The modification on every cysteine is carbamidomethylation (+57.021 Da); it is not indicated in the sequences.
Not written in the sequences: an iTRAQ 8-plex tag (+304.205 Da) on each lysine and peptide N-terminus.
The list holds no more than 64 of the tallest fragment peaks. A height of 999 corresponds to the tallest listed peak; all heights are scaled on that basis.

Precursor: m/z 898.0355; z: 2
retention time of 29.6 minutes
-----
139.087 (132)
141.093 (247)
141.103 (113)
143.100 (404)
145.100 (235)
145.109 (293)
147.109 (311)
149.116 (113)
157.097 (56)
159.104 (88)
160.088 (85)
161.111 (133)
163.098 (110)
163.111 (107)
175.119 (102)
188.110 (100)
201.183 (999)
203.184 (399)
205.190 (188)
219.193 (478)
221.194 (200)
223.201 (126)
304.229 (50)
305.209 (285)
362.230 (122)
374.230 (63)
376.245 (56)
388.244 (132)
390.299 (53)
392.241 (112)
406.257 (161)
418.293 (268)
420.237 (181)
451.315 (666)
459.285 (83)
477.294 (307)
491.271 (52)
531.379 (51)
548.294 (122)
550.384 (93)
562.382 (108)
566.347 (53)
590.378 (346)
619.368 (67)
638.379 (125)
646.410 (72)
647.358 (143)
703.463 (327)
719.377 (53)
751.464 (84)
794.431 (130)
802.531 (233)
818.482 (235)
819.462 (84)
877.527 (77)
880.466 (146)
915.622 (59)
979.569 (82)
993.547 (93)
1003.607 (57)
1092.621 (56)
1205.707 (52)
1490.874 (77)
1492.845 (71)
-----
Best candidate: TAILVIGGAEDK [probable, 90%]
Mods: only the fixed ones
Intensity explained: 28%
Backbone bonds with an ion: 8 of 11
Species: Microcystis aeruginosa
Measured neutral mass: 1794.056 Da
Fragment ions:
-----
139.087 (132) unknown
141.093 (247) unknown
141.103 (113) unknown
143.100 (404) unknown
145.100 (235) unknown
145.109 (293) unknown
147.109 (311) unknown
149.116 (113) unknown
157.097 (56) unknown
159.104 (88) unknown
160.088 (85) unknown
161.111 (133) unknown
163.098 (110) unknown
163.111 (107) unknown
175.119 (102) unknown
188.110 (100) unknown
201.183 (999) unknown
203.184 (399) unknown
205.190 (188) unknown
219.193 (478) unknown
221.194 (200) unknown
223.201 (126) unknown
304.229 (50) unknown
305.209 (285) whole tag
362.230 (122) unknown
374.230 (63) unknown
376.245 (56) unknown
388.244 (132) unknown
390.299 (53) unknown
392.241 (112) unknown
406.257 (161) b1
418.293 (268) unknown
420.237 (181) unknown
451.315 (666) y1
459.285 (83) b2-18
477.294 (307) b2
491.271 (52) unknown
531.379 (51) unknown
548.294 (122) unknown
550.384 (93) unknown
562.382 (108) a3
566.347 (53) y2
590.378 (346) b3
619.368 (67) unknown
638.379 (125) unknown
646.410 (72) unknown
647.358 (143) unknown
703.463 (327) b4
719.377 (53) unknown
751.464 (84) unknown
794.431 (130) unknown
802.531 (233) b5
818.482 (235) unknown
819.462 (84) unknown
877.527 (77) unknown
880.466 (146) y6
915.622 (59) b6
979.569 (82) unknown
993.547 (93) y7
1003.607 (57) unknown
1092.621 (56) y8
1205.707 (52) y9
1490.874 (77) unknown
1492.845 (71) unknown
-----

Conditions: The sample comes from Microcystis aeruginosa. Sample details: strain: FACHB-905; material: cells; medium: BG-11 with varied phosphorus; time: 7 days; mixed conditions: phosphorus 5.4 mg/L (2 replicates), 0.054 mg/L (3 replicates), 0 mg/L (3 replicates); fraction: SCX fraction 5. The digesting enzyme was trypsin. Recorded with HCD fragmentation (instrument: Q Exactive HF).